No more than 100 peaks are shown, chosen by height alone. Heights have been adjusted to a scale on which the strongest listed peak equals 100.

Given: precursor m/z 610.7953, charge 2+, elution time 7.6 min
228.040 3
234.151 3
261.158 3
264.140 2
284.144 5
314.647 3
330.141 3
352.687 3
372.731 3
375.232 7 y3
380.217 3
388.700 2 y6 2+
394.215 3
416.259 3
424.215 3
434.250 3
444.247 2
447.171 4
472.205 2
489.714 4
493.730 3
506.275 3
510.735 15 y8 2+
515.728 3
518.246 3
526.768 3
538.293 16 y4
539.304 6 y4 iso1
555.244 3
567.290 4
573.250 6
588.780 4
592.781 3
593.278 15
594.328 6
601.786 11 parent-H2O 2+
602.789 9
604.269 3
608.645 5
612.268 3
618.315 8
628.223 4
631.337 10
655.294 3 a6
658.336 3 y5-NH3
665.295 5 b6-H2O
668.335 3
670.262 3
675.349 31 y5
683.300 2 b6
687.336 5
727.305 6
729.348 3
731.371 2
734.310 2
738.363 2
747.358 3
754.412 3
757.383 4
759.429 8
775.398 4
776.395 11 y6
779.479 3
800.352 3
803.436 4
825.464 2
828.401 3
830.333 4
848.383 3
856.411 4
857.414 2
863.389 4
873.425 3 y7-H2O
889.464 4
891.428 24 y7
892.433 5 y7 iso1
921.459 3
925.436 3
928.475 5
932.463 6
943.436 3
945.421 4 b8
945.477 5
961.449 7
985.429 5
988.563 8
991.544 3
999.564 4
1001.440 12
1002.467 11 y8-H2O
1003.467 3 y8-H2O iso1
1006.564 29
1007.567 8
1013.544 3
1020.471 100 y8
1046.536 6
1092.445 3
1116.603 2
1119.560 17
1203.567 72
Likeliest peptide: TVEDTHYVTR (prob. 99%)
Error: -5.9 ppm; Intensity explained: 37%; Source protein: Protein flightless-1 homolog (FLII, Q13045); Protein positions: 611-620; Precursor neutral mass: 1219.576 Da; Residues the ladder does not order: T1-V2, T9-R10

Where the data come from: Taxonomy: Homo sapiens. Sample conditions: material: pleural effusion cells; clinical group: epithelioid malignant pleural mesothelioma; extract: HLA class I peptides (W6/32 immunoprecipitation). Enzyme field: none; sample not digested. The instrument used was Bruker Daltonics timsTOF series.